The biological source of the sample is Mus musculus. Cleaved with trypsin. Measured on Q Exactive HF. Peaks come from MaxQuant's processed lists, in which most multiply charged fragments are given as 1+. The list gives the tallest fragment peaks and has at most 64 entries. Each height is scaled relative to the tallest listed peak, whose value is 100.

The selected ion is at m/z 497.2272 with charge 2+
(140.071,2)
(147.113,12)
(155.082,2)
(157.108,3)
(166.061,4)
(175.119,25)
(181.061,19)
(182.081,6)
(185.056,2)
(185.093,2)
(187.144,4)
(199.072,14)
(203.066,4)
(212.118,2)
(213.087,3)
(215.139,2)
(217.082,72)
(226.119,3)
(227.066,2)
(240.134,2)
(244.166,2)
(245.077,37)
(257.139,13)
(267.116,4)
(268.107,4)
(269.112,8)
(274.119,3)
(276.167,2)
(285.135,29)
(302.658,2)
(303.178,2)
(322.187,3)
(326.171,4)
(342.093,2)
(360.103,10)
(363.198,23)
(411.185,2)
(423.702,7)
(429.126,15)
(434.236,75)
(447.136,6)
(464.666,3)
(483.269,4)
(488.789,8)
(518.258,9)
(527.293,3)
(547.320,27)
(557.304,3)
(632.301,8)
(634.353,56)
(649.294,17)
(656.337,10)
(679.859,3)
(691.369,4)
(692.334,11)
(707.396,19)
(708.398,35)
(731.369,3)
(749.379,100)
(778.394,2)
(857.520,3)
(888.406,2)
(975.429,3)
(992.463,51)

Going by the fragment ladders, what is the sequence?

Precursor at m/z 497.2272 and 2+, hence neutral mass 992.440 Da.

Reading the y ions from the C-terminus, with water plus a proton (19.018) as the start:
y1 175.119: +156.101 = R
y2 276.167: +101.048 = T
y3 363.198: +87.031 = S
y4 434.236: +71.038 = A
y5 547.320: +113.084 = L/I
y6 634.353: +87.033 = S
y7 749.379: +115.026 = D
Delta (MH+ - last y): 244.07 = a gap that could be D + E

b series | from N-terminus | start H+ (1.007):
b2 245.077: +244.070 = a gap that could be D + E, or M(+15.99) + P
b3 360.103: +115.026 = D
b4 447.136: +87.033 = S

These singly charged ions give only part of the sequence: [gap 244.070]DSLASTR. L is written for L/I.

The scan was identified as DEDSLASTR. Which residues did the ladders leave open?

Gap 244.070 -> DE (244.070)
The peptide's calculated mass is 992.441 Da.

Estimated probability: 99%
Ions assigned: 157.11 is y_1-H2O; 175.12 is y_1; 185.06 is internal-DS-H2O; 203.07 is internal-DS; 217.08 is a_2; 227.07 is b_2-H2O; 245.08 is b_2; 276.17 is y_2; 342.09 is b_3-H2O; 360.10 is b_3; 363.20 is y_3; 429.13 is b_4-H2O; 434.24 is y_4; 447.14 is b_4; 547.32 is y_5; 634.35 is y_6; 731.37 is y_7-H2O; 749.38 is y_7